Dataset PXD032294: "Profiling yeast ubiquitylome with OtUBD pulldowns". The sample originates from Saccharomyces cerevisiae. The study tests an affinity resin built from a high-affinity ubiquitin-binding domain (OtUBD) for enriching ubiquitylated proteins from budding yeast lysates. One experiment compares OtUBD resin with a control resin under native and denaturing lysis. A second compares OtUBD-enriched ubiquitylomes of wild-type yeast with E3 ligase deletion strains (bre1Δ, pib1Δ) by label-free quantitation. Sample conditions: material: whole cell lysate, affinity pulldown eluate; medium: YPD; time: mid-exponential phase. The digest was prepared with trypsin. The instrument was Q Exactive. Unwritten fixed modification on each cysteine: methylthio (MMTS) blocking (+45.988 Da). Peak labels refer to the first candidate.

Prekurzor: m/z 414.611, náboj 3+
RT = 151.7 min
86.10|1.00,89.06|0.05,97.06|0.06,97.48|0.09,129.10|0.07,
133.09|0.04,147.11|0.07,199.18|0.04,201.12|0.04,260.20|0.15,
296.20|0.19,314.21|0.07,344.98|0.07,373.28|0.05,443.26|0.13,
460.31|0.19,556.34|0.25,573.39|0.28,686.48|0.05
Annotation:
m/z 86.10: imm L/I
m/z 573.39: y5
m/z 556.34: b5
m/z 296.20: int(ILS-H2O)
m/z 460.31: y4
m/z 260.20: y2
m/z 443.26: b4
m/z 314.21: int(ILS)
m/z 147.11: y1
m/z 129.10: y1-H2O
m/z 686.48: y6
m/z 373.28: y3
m/z 201.12: int(LS)
Peptide matches:
* SKLNIILSLLK	0.99
Elemental formula: C58H108N14O15; Intensity explained: 88%; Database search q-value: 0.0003; Source protein: U3 small nucleolar RNA-associated protein 10 (UTP10, P42945); Species: Saccharomyces cerevisiae